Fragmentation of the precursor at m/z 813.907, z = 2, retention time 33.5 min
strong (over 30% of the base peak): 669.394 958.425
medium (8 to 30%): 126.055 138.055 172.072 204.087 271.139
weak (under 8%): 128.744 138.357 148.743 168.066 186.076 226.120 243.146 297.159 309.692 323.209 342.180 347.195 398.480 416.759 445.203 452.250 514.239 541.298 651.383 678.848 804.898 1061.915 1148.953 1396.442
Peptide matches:
1. GNVAGDSKNDPPKEAK | 0.90
Modified residues: none; Calculated monoisotopic mass: 1625.8009 Da; Cleavages seen: 5 of 15; Observed mass: 1625.799 Da
Identified fragments: 669.394 y6; 958.425 b10; 172.072 b2; 271.139 b3; 347.195 y3; 651.383 y6-H2O; 678.848 y13++; 342.180 b4; 323.209 int(PPK); 445.203 int(DSKN); 804.898 precursor-H2O++; 452.250 int(PPKE); 243.146 a3

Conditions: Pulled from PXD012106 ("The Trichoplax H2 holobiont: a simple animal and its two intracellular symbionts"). Organism(s): Trichoplax sp. H2. Digestion was done with trypsin. Acquisition details: instrument Q Exactive, fragmentation HCD.